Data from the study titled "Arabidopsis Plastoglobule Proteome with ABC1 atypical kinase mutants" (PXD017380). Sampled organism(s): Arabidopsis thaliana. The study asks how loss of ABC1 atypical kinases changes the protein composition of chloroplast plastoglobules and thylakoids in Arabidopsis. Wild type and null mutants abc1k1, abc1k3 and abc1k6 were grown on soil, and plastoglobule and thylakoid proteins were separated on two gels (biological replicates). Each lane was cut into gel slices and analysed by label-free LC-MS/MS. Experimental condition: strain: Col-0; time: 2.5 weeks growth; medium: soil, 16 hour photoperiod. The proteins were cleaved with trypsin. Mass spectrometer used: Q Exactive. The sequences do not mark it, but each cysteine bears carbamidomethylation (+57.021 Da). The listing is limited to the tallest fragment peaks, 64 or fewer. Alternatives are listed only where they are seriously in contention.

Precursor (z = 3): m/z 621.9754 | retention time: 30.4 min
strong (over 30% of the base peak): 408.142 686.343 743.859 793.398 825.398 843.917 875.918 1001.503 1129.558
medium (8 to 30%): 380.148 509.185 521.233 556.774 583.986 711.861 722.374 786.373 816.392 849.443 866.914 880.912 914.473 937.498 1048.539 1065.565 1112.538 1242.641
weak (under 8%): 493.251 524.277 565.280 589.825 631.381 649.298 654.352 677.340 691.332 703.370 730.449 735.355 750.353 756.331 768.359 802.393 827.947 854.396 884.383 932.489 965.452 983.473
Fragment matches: 786.373: y6 | 914.473: y7 +K | 1001.503: y8 +S | 1129.558: y9 +Q | 565.280: y9++ | 1242.641: y10 +I | 686.343: y11++ +E | 743.859: y12++ +D | 825.398: y13++ +Y | 875.918: y14++ +T | 735.355: b6 | 722.374: y6-CH4SO | 768.359: y6-H2O | 937.498: y8-CH4SO | 983.473: y8-H2O | 1065.565: y9-CH4SO | 1112.538: y9-NH3 | 556.774: y9-NH3++ | 654.352: y11-CH4SO++ | 677.340: y11-H2O++ | 711.861: y12-CH4SO++ | 793.398: y13-CH4SO++ | 816.392: y13-H2O++ | 843.917: y14-CH4SO++ | 866.914: y14-H2O++ | 380.148: internal TYD | 408.142: internal YDE
Proposed sequence: LTYDEIQSKTYM(ox)EVK
Assignment confidence: 0.99
Chemical formula: C82H130N18O29S
Monoisotopic mass: 1862.8972 Da
Precursor mass error: +3.9 ppm
Backbone bonds with an ion: 9 of 14
Neutral mass: 1862.904 Da